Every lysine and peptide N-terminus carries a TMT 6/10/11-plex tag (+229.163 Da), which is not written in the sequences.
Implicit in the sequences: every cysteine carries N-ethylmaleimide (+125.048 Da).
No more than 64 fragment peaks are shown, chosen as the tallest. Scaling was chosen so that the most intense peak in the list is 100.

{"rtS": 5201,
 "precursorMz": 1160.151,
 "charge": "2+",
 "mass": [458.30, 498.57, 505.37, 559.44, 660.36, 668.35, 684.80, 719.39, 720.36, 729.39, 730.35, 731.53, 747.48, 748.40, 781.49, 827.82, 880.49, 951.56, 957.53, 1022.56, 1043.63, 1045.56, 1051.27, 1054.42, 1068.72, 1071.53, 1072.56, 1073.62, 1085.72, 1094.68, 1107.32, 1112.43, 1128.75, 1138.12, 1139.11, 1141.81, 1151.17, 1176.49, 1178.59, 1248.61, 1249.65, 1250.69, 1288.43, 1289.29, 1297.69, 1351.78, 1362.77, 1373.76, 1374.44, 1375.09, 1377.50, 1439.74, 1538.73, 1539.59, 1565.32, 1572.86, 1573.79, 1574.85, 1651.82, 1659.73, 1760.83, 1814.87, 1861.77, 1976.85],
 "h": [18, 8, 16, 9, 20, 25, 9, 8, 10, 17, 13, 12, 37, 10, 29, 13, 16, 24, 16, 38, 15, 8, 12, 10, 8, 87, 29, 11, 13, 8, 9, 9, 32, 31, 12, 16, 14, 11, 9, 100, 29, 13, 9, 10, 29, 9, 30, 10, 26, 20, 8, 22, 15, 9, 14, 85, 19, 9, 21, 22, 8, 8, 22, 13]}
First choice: IDTTSPLNPEAAVLYEK
Reliability: 0.99
Calculated mass: 2318.2775 Da; Explained intensity: 63%; Bonds covered: 12 of 16; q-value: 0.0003; Protein: AKT-interacting protein (Aktip, Q64362); Order taken from the database: I1-D2, P6-L7, P9-E10, E16-K17
Annotation:
mz,ion
458.30,b2+
505.37,y2+
559.44,b3+
660.36,b4+
668.35,y3+
719.39,a5+
729.39,b5-H2O+
747.48,b5+
748.40,b5+ isotope
781.49,y4+
880.49,y5+
951.56,y6+
957.53,b7+
1022.56,y7+
1071.53,b8+
1072.56,b8+ isotope
1151.17,parent-H2O++
1248.61,y9+
1249.65,y9+ isotope
1297.69,b10+
1362.77,y10+
1439.74,b12+
1538.73,b13+
1539.59,b13+ isotope
1572.86,y12+
1573.79,y12+ isotope
1651.82,b14+
1760.83,y14+
1814.87,b15+

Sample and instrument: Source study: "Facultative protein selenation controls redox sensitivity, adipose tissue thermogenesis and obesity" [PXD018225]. The sample is from Mus musculus. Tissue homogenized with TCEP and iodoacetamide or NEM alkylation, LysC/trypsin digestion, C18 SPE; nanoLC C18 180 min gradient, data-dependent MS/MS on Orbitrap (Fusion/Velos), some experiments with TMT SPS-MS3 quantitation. Proteolysis: trypsin. Setup: LTQ Orbitrap Velos, CID. Low-resolution MS/MS; allow 0.5 m/z on fragment masses.